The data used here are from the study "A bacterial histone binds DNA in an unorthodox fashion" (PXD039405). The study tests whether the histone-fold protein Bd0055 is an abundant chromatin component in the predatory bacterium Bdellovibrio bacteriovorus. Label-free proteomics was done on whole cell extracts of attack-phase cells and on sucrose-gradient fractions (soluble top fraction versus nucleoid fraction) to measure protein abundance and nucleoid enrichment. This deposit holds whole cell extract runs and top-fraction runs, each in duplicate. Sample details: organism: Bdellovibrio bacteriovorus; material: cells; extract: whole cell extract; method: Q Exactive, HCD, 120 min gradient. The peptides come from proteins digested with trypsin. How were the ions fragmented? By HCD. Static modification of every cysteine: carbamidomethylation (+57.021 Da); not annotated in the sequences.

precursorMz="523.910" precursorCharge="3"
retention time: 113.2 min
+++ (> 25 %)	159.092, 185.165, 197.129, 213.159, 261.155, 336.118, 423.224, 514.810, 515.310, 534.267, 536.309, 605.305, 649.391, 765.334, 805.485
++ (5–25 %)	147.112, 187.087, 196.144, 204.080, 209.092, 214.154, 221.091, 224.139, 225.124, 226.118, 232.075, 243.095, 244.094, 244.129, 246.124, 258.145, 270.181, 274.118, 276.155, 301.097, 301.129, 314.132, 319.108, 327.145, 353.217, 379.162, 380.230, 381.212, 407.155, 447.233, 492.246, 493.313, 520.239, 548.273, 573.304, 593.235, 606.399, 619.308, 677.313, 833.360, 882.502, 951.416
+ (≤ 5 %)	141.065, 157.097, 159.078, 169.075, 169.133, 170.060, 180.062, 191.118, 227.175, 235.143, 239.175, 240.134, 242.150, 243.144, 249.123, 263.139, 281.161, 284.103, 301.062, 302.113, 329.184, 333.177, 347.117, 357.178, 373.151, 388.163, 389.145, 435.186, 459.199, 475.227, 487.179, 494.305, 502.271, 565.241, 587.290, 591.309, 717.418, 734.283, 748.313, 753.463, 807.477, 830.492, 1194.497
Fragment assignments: 159.092 [imm. W], 185.165 [a2], 605.305 [y5], 765.334 [y6], 534.267 [y4], 261.155 [y2], 336.118 [internal-YGD], 213.159 [b2], 147.112 [y1], 447.233 [y3], 407.155 [internal-YGDA], 319.108 [internal-CAS], 244.094 [internal-GDA], 244.129 [y2-NH3], 619.308 [b6], 951.416 [y7], 301.097 [internal-CAS-H2O], 548.273 [b5], 1194.497 [y10], 591.309 [a6], 459.199 [internal-ASWN], 243.144 [y2-H2O], 388.163 [internal-SWN], 435.186 [internal-VYGD], 587.290 [y5-H2O], 748.313 [y6-NH3], 373.151 [internal-DAW]
Candidate peptides:
  LVYGDAWCASWNK (confidence 0.99)
Modified residues: only the fixed ones
Chemical formula: C72H100N18O20S
Theoretical neutral mass: 1568.7082 Da
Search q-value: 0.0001
From protein: High-potential iron-sulfur protein (Bd1802, Q6MM43)
Likely co-fragmented peptide: QLGVILFEK/2 at m/z 523.82, with 242.150 [b2], 276.155 [y2], 423.224 [y3], 536.309 [y4], 649.391 [y5], 805.485 [y7]